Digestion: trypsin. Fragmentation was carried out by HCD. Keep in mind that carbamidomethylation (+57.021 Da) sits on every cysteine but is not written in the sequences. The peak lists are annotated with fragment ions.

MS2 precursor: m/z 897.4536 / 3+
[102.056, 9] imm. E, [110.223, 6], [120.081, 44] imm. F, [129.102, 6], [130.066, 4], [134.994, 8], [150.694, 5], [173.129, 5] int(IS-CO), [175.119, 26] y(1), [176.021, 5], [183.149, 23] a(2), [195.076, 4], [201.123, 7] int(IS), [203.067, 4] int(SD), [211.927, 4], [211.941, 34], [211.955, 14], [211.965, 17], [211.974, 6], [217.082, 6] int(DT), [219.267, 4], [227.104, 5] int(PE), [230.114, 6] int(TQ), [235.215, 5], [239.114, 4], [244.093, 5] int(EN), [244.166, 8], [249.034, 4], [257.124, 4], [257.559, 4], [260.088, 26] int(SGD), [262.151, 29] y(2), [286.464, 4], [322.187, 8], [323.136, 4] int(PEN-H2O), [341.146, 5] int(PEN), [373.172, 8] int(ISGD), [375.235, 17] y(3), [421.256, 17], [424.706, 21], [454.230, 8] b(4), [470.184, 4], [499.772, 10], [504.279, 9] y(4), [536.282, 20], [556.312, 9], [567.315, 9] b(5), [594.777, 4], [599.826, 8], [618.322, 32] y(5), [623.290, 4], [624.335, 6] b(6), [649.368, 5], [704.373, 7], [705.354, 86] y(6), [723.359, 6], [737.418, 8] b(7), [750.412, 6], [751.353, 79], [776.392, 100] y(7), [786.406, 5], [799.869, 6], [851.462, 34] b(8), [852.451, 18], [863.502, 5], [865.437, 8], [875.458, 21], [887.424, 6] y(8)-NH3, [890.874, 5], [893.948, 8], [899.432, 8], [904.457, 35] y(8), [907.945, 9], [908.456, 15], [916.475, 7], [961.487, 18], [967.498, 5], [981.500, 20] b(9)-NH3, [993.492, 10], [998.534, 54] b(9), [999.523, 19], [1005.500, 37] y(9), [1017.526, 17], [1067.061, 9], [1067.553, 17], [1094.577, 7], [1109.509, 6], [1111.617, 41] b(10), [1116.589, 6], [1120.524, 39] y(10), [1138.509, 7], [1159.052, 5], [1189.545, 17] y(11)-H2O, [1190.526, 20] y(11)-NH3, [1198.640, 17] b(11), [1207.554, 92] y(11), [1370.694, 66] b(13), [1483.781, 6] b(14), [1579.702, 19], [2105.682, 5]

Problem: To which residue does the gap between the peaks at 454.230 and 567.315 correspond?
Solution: Delta = 113.085; match: leucine or isoleucine (L/I) (residue mass 113.084).

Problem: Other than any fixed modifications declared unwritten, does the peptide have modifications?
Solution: No reportable modification.

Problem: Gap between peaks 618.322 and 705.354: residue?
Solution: They sit 87.032 apart, and that matches serine (S) (residue mass 87.032).

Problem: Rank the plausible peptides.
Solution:
- IPENLGLNFISGDISDTQASNELSR 98%

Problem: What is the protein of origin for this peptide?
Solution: Histone-lysine N-methyltransferase, H3 lysine-36 specific (NSD1, Q96L73), residues 529 to 553.